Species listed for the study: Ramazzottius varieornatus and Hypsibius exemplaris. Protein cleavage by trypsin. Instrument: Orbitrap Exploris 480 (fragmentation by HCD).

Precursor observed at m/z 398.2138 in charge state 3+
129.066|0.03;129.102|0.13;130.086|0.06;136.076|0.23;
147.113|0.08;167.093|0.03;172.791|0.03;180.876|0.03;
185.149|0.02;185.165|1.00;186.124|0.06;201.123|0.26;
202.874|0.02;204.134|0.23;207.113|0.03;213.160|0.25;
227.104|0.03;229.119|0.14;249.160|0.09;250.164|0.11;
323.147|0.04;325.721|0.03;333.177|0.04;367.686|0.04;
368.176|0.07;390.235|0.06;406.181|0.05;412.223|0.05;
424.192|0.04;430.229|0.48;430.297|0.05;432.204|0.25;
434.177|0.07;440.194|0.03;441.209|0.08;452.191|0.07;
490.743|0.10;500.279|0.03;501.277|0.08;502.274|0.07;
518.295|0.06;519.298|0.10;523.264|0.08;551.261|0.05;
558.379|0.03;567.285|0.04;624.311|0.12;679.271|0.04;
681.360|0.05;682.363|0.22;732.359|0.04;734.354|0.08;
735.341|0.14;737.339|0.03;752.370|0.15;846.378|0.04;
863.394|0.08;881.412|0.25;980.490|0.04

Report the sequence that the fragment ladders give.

Precursor m/z 398.2138 at 3+ works out to 1191.620 Da neutral mass.

y ladder, read from the C-terminal end, beginning with water plus a proton (19.018):
y1 147.113: +128.095 = K
y2 204.134: +57.021 = G
y3 333.177: +129.043 = E
y4 430.229: +97.052 = P
y5 567.285: +137.056 = H
y6 624.311: +57.026 = G
y7 752.370: +128.059 = Q
y8 881.412: +129.042 = E
y9 980.490: +99.078 = V
Going from the last y ion to the whole peptide (MH+): 212.14 = possibly L/I + V (order not shown)

So far the sequence reads [gap 212.14]VEQGHPEGK, with masses in place of the unread parts.

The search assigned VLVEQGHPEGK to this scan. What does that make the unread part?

The gap of 212.14 is VL, calculated 212.152.
Peptide mass: 1191.625 Da (calculated).

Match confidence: 99%
Fragment ions:
- 129.102: y1-H2O
- 130.086: y1-NH3
- 147.113: y1
- 167.093: y3++
- 185.165: a2
- 186.124: y2-H2O
- 201.123: int VE-CO
- 204.134: y2
- 213.160: b2
- 227.104: int PE
- 229.119: int VE
- 323.147: int QGH
- 333.177: y3
- 367.686: y7-H2O++
- 368.176: y7-NH3++
- 412.223: y4-H2O
- 430.229: y4
- 432.204: y8-H2O++
- 441.209: y8++
- 452.191: int EQGH
- 490.743: y9++
- 567.285: y5
- 624.311: y6
- 734.354: y7-H2O
- 735.341: y7-NH3
- 752.370: y7
- 863.394: y8-H2O
- 881.412: y8
- 980.490: y9